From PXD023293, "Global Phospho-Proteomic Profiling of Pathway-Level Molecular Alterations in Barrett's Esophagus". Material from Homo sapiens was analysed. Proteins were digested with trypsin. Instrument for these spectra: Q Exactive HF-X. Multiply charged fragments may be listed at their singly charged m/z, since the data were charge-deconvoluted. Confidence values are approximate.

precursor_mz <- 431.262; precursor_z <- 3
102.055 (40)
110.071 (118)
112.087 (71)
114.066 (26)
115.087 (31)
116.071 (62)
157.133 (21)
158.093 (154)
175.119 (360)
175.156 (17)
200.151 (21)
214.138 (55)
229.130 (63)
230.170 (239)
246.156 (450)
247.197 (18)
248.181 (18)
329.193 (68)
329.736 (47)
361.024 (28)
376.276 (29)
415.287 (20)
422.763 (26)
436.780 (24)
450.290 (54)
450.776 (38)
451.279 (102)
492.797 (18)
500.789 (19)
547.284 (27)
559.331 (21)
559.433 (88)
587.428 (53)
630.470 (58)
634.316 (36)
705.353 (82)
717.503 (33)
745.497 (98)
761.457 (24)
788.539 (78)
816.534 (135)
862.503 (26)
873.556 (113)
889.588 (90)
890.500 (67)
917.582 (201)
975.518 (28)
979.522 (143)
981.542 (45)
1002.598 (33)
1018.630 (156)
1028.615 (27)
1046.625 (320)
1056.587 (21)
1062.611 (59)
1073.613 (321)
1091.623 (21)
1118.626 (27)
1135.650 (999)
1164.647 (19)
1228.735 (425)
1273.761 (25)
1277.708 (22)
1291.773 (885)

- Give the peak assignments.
  175.119  y1
246.156  y2
547.284  y5
634.316  y6
705.353  y7
587.428  b1
329.736  b2^2
745.497  b3
816.534  b4
917.582  b5
1046.625  b6
559.331  b7^2
158.093  y1-NH3
229.130  y2-NH3
450.290  b5-H2O^2
1028.615  b6-H2O
559.433  a1
630.470  a2
717.503  a3
788.539  a4
889.588  a5
1018.630  a6
1291.773  precursor
102.055  imm E
112.087  imm R-NH3
230.170  intact tag

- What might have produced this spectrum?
    (+229.16)-K(+229.16)ASATEAR (secure, 99%)

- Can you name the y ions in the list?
  y1, y2, y5, y6 and y7.

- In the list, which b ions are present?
  b1, b2, b3, b4, b5, b6 and b7.

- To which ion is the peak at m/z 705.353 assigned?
  That peak, m/z 705.353, is y7: the last 7 residues (ASATEAR), charge 1+.

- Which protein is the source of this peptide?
  Huntingtin-interacting protein 1-related protein (HIP1R, O75146), residues 439 to 446.